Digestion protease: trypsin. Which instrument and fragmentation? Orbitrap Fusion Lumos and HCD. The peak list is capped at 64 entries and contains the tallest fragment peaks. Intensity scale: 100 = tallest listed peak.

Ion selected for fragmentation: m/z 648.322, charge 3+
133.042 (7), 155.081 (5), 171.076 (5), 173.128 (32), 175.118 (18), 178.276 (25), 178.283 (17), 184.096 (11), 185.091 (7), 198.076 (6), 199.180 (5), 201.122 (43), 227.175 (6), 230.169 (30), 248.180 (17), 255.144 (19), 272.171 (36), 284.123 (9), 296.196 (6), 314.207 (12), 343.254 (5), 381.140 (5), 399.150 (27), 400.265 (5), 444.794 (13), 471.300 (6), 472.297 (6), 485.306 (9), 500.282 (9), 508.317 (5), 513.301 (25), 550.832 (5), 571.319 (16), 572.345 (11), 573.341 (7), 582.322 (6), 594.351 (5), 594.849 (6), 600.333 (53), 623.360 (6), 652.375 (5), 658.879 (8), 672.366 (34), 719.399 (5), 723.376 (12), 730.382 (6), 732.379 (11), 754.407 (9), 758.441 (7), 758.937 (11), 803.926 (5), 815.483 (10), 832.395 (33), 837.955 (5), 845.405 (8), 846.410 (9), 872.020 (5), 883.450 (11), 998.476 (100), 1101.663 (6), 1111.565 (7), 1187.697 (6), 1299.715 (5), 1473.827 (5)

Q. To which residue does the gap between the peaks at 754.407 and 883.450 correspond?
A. The residue matching the gap of 129.043 is glutamate (E), residue mass 129.043.

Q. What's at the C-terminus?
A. Arginine (R).

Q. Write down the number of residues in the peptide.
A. 14 amino acid residues.

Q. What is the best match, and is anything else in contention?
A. [+229.1629]-PWSPGEDIC[+57.0215]TAK[+100.0160]PR
Certainty: 90%

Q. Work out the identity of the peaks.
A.
133.042 immonium C(cam)
155.081 internal PG
175.118 y1
185.091 internal SP
230.169 tag ion
255.144 y2-NH3
272.171 y2
284.123 internal PGE
399.150 internal PGED
485.306 a2
500.282 y3
513.301 b2
571.319 y4
582.322 b3-H2O
600.333 b3
672.366 y5
754.407 b5
832.395 y6
883.450 b6
998.476 b7
1111.565 b8

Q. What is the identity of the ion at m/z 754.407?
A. Ion: b5. m/z: 754.407. Corresponds to the first 5 residues (PWSPG), charge 1+.

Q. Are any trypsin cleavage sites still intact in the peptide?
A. Missed sites: 0.

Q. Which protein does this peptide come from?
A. Antithrombin-III (A0A8C0M2D1, Canis lupus), residues 1189 to 1202 (not unique: other genes encoding it, 2).

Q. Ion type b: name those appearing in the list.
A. b2, b3, b5, b6, b7 and b8.